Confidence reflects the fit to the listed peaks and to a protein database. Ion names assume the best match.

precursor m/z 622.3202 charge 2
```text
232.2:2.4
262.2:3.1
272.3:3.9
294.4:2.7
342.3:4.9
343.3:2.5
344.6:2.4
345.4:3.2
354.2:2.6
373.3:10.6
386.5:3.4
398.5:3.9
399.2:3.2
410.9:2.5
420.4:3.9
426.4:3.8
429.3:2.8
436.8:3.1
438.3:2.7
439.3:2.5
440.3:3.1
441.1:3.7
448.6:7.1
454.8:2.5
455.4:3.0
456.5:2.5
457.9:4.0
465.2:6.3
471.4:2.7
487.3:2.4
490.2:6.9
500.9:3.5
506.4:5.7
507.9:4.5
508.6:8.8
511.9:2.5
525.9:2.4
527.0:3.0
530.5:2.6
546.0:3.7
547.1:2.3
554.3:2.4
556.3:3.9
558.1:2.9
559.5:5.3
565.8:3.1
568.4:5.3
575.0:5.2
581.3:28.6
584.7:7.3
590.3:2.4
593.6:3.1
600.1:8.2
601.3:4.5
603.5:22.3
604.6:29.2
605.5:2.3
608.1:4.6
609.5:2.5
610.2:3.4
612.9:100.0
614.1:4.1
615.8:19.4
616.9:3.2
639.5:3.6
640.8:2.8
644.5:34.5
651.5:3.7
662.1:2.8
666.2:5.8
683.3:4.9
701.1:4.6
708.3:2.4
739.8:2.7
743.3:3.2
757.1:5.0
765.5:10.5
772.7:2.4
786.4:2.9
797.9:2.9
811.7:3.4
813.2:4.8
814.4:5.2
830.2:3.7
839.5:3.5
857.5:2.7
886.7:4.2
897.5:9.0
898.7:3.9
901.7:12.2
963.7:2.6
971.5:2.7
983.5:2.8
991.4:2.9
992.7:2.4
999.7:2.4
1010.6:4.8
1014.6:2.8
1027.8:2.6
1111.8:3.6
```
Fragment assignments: y2 +PR at 272.3, b3-H2O at 440.3, y8 or b7 at 901.7, prec-H2O++ at 612.9
Top hit: WRDVWASAPR, high, 95%
Mods: none
Intensity explained: 20%
Cleavages seen: 1 of 9
Precursor neutral mass: 1242.626 Da
Order not shown by the fragments: W1-A8, P9-R10

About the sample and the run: Sample details: organism: Glycine max. The enzyme used for digestion was trypsin. Data were collected on LTQ Orbitrap. MS2 resolution: low (0.5 m/z tolerance).